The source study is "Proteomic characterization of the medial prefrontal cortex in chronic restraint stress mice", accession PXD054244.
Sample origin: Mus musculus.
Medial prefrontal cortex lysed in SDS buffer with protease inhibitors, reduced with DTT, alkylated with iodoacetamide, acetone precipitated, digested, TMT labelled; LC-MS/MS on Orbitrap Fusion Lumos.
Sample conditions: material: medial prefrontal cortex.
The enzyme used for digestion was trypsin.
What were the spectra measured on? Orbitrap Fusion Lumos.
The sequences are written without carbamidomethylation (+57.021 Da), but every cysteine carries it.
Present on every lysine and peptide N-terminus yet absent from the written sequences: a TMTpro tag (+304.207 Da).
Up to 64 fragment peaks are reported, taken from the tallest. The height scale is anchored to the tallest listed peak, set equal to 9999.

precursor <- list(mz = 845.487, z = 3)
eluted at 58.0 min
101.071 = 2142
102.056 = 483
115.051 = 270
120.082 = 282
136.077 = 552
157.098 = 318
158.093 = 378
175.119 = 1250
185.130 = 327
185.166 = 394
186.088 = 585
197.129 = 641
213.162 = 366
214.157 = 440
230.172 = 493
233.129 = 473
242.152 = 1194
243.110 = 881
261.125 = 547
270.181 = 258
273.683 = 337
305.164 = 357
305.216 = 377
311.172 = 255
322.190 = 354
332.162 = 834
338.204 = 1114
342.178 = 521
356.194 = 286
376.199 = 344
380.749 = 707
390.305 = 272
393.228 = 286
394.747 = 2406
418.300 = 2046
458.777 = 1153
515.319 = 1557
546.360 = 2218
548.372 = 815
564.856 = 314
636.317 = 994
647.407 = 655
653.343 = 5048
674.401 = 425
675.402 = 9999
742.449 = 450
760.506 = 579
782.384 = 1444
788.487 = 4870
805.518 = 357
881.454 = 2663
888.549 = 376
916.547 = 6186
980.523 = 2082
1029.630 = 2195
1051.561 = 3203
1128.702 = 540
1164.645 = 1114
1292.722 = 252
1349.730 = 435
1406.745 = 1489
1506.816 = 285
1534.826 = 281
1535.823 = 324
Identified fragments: 175.119 = y1+; 322.190 = y2+; 393.228 = y3+; 653.343 = y5+; 782.384 = y6+; 881.454 = y7+; 980.523 = y8+; 1051.561 = y9+; 1164.645 = y10+; 1349.730 = y12+; 1406.745 = y13+; 418.300 = b1+; 546.360 = b2+; 675.402 = b3+; 788.487 = b4+; 916.547 = b5+; 1029.630 = b6+; 1128.702 = b7+; 158.093 = y1-NH3+; 305.164 = y2-NH3+; 376.199 = y3-NH3+; 636.317 = y5-NH3+; 390.305 = a1+; 647.407 = a3+; 888.549 = a5+; 115.051 = GG internal; 157.098 = VG internal; 185.130 = LA internal; 185.166 = LV-CO internal; 186.088 = GQ internal; 213.162 = LV internal; 214.157 = IQ-CO internal; 233.129 = PY-CO internal; 242.152 = IQ internal; 243.110 = GGQ internal; 261.125 = PY internal; 270.181 = LVG internal; 332.162 = PYA internal; 342.178 = VGGQ internal; 356.194 = GGQL internal; 101.071 = imm. Q; 102.056 = imm. E; 120.082 = imm. F; 136.077 = imm. Y; 305.216 = intact tag
Candidates:
- LQEIQLVGGQLAVVEPYAFR	0.99
Chemical formula: C111[13C]7H189N27[15N]2O32
Bond coverage: 17 of 19
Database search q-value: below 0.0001
From protein: Leucine-rich repeat and immunoglobulin-like domain-containing nogo receptor-interacting protein 1 (Lingo1, Q9D1T0)
Residues: 307-326
Precursor neutral mass: 2533.439 Da